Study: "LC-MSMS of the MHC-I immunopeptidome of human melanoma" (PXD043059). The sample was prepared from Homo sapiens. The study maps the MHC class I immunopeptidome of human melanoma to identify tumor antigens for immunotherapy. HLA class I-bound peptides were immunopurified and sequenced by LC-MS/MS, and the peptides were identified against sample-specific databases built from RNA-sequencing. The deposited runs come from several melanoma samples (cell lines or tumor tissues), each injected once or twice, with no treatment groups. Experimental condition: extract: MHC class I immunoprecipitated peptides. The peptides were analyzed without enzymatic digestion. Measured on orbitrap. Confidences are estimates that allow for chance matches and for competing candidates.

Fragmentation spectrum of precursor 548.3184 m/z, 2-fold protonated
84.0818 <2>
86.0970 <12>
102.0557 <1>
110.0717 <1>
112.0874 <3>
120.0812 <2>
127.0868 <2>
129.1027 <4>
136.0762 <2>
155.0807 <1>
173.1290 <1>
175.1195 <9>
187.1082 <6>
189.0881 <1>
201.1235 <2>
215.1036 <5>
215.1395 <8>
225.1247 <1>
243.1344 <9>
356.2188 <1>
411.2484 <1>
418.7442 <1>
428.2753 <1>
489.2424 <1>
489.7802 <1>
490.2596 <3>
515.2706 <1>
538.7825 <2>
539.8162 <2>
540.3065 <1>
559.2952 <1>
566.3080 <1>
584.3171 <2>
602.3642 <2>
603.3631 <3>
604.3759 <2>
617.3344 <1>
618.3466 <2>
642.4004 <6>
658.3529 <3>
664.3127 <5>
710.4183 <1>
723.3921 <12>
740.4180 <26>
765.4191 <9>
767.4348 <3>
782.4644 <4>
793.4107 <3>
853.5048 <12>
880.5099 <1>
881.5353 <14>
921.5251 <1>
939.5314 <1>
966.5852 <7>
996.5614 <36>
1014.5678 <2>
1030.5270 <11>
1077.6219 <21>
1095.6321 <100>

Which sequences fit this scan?
  EILPSQPRR	secure

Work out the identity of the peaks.
1095.6321: precursor, 740.4180: y6, 723.3921: y6-17, 853.5048: y7, 86.0970: immonium L/I, 765.4191: b7, 175.1195: y1, 243.1344: b2, 215.1395: a2, 966.5852: y8, 112.0874: immonium R-17, 566.3080: PSQPR internal, 356.2188: b3, 102.0557: a1, 921.5251: b8, 225.1247: b2-18, 540.3065: b5, 418.7442: y7-17^2+, 428.2753: y3, 411.2484: y3-17

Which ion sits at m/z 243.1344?
The signal at m/z 243.1344 is annotated b2: the first 2 residues (EI), charge 1+.

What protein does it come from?
Amyloid beta precursor protein binding family B member 2 (APBB2, Q92870), residues 149 to 157.

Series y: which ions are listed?
y1, y3, y6, y7 and y8.